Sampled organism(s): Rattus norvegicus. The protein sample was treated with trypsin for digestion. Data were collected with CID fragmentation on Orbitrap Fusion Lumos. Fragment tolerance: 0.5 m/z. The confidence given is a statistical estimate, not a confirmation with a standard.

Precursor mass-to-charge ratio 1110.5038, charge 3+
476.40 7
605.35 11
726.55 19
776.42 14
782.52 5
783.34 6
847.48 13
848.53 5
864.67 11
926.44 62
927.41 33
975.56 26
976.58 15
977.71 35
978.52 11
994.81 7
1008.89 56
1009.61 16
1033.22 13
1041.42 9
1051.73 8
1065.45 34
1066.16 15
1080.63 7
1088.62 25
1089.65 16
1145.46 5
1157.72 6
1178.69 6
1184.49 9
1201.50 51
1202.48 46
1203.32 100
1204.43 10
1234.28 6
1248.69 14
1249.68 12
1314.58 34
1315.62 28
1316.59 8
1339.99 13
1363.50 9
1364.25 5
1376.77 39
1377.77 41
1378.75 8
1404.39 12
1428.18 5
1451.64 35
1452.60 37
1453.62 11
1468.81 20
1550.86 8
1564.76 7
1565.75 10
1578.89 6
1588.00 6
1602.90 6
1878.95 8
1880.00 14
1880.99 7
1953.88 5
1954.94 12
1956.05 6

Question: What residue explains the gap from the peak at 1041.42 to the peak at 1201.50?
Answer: The spacing comes out at 160.08. That corresponds to cysteine (C) with carbamidomethylation, residue mass 160.03.

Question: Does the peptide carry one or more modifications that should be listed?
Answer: Yes - a TMT 6/10/11-plex tag on the N-terminus, carbamidomethylation on C9 and carbamidomethylation on C17.

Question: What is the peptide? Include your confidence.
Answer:
  [TMT6plex]-FVEGNAQLC[Carbamidomethyl]QPEYIHIC[Carbamidomethyl]DGSEEEYGR	0.99

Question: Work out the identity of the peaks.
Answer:
476.40 → b2
605.35 → b3
726.55 → y12^2
776.42 → b5
782.52 → y6
783.34 → y13^2
847.48 → b6
848.53 → b6 13C
864.67 → y14^2
926.44 → y8
927.41 → y8 13C
975.56 → b7
976.58 → b7 13C
977.71 → y16^2
1008.89 → b15^2
1041.42 → y9
1065.45 → b16^2
1088.62 → b8
1089.65 → b8 13C
1184.49 → y10-NH3
1201.50 → y10
1202.48 → y10 13C
1248.69 → b9
1249.68 → b9 13C
1314.58 → y11
1315.62 → y11 13C
1363.50 → y23^2
1376.77 → b10
1377.77 → b10 13C
1451.64 → y12
1452.60 → y12 13C
1564.76 → y13
1602.90 → b12
1878.95 → b14
1953.88 → y16

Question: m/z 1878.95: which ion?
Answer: The peak at m/z 1878.95 belongs to b14, i.e. the first 14 residues (FVEGNAQLCQPEYI), charge 1+.

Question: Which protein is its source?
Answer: Phosphoenolpyruvate carboxykinase, cytosolic [GTP] (Pck1, P07379), residues 30 to 55.